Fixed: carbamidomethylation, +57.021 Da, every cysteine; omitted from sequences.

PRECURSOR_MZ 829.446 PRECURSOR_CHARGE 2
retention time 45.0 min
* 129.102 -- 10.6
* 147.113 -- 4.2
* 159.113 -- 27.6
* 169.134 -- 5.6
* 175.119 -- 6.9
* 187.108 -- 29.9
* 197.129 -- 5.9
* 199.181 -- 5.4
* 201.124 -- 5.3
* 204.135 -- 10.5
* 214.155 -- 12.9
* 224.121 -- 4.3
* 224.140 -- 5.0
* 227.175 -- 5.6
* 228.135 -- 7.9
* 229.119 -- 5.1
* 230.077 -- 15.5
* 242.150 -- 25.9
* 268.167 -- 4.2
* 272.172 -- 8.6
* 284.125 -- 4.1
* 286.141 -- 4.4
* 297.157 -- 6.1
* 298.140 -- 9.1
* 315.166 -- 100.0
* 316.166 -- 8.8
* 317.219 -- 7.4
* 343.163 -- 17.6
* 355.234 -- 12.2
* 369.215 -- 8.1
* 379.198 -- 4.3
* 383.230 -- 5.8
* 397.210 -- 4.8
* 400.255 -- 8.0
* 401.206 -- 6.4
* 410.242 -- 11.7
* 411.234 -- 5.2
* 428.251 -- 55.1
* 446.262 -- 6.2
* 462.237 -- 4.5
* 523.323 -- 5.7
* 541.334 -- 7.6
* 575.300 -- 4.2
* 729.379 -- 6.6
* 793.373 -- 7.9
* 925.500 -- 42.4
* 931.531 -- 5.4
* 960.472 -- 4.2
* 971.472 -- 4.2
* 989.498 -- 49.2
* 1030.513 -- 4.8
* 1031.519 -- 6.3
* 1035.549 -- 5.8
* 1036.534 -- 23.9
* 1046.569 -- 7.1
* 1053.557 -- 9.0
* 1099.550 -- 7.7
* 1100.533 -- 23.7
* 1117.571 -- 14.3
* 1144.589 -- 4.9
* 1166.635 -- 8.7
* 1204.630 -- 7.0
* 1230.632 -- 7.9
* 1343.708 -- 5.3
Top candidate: SVQLIQPVAM[+15.9949]EEGLK
Match confidence: near certain, 99%
Modified residues: oxidation on M10
Molecular formula: C72H124N18O24S
Calculated mass: 1656.8757 Da
Bond coverage: 10 of 14
Protein: Elongation factor Tu (tuf, A0ABY6ICY7)
Neutral mass: 1656.877 Da
Cleavage: one end was not made by the enzyme
Residues whose order the peaks leave open: S1-V2, P7-V8, A9-M10, G13-L14
Marked peaks: 129.102 (y1-H2O) | 147.113 (y1) | 159.113 (a2) | 169.134 (internal-PV-CO) | 187.108 (b2) | 197.129 (internal-PV) | 199.181 (internal-LI-CO) | 214.155 (internal-QL-CO) | 227.175 (internal-LI) | 228.135 (internal-VQ) | 242.150 (internal-QL) | 268.167 (internal-PVA) | 297.157 (b3-H2O) | 298.140 (b3-NH3) | 315.166 (b3) | 317.219 (y3) | 355.234 (internal-QLI) | 400.255 (a4) | 410.242 (b4-H2O) | 428.251 (b4) | 446.262 (y4) | 523.323 (b5-H2O) | 541.334 (b5) | 575.300 (y5) | 729.379 (y7-CH4SO) | 793.373 (y7) | 925.500 (y9-CH4SO) | 989.498 (y9) | 1053.557 (y10-CH4SO) | 1099.550 (y10-H2O) | 1100.533 (y10-NH3) | 1166.635 (y11-CH4SO) | 1230.632 (y11)

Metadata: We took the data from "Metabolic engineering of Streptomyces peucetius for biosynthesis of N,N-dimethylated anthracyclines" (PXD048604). The sample under study is from Streptomyces peucetius subsp. caesius. Cleaved with trypsin. The measurements used Q Exactive HF as the mass spectrometer and HCD for fragmentation.